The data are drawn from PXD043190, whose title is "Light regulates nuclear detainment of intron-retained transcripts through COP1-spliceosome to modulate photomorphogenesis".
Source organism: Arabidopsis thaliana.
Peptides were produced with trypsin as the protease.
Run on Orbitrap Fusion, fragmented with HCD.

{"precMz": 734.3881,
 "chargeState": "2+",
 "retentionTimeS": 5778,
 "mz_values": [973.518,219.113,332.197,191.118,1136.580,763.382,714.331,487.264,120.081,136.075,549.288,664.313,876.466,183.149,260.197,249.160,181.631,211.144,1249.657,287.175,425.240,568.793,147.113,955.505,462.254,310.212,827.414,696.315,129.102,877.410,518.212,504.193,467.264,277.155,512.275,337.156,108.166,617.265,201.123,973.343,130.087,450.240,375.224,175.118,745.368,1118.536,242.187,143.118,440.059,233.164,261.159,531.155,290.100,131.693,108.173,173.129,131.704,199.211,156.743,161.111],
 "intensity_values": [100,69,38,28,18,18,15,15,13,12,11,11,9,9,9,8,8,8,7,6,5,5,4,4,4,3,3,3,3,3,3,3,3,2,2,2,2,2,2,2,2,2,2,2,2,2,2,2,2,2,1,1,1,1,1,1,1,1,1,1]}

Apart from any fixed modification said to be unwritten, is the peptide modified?
None.

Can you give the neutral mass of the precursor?
The value is 1466.762 Da, the product of (m/z − 1.00728) and 2.

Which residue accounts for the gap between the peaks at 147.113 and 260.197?
The interval measures 113.084 and matches leucine or isoleucine (L/I), residue mass 113.084.

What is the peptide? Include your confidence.
#1 AFLYPIVDSSDLK | 99%

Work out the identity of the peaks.
immonium F = 120.081; y1-H2O+ = 129.102; y1-NH3+ = 130.087; immonium Y = 136.075; y1+ = 147.113; PI-CO internal = 183.149; a2+ = 191.118; PI internal = 211.144; b2+ = 219.113; FL-CO internal = 233.164; y2-H2O+ = 242.187; LY-CO internal = 249.160; y2+ = 260.197; FL internal = 261.159; LY internal = 277.155; DSS internal = 290.100; PIV internal = 310.212; b3+ = 332.197; y3+ = 375.224; PIVD internal = 425.240; y4+ = 462.254; y9++ = 487.264; y5+ = 549.288; y10++ = 568.793; y6+ = 664.313; y7-H2O+ = 745.368; y7+ = 763.382; y8+ = 876.466; y9-H2O+ = 955.505; y9+ = 973.518; y10+ = 1136.580; y11+ = 1249.657

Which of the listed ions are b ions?
b2 and b3.

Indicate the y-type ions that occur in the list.
y1, y2, y3, y4, y5, y6, y7, y8, y9, y10 and y11.

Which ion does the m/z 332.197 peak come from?
m/z: 332.197 | Ion: b3+ | Description: the first 3 residues (AFL), charge 1+

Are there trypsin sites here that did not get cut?
None were missed.